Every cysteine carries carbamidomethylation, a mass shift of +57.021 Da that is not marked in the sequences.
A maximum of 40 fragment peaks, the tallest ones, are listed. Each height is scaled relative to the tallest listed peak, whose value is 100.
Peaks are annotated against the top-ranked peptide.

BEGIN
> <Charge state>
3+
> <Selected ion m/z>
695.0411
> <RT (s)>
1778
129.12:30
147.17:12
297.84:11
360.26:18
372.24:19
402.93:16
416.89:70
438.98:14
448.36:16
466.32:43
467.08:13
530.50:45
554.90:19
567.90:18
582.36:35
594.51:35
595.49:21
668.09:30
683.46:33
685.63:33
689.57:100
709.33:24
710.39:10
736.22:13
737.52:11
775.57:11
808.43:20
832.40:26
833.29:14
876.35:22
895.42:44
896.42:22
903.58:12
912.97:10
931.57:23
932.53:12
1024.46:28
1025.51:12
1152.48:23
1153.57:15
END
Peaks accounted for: 147.17: y1 | 297.84: y4^2 | 709.33: y5 | 808.43: y6 | 895.42: y7 | 448.36: y7^2 | 1024.46: y8 | 1152.48: y9 | 360.26: b7^2 | 832.40: b8 | 416.89: b8^2 | 931.57: b9 | 466.32: b9^2 | 530.50: b10^2 | 129.12: y1-H2O | 567.90: y9-H2O^2 | 710.39: y5+i | 833.29: b8+i | 896.42: y7+i | 932.53: b9+i | 1025.51: y8+i | 1153.57: y9+i
Peptide candidates:
- GHRGPTLLVQESVDYQRK - confident, 99%
Modifications: none; Formula: C90H147N29O28; Calculated mass: 2082.0970 Da; Explained intensity: 54%; Cleavages seen: 9 of 17; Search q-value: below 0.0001; Protein's organism: Mus musculus; Neutral mass: 2082.101 Da; Order taken from the database: G1-L7, Y15-R17

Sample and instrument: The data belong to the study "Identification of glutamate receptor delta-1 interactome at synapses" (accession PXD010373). The analysed material came from Mus musculus. enzyme=trypsin. Setup: Orbitrap Fusion Lumos, HCD. MS2 resolution: low (0.5 m/z tolerance).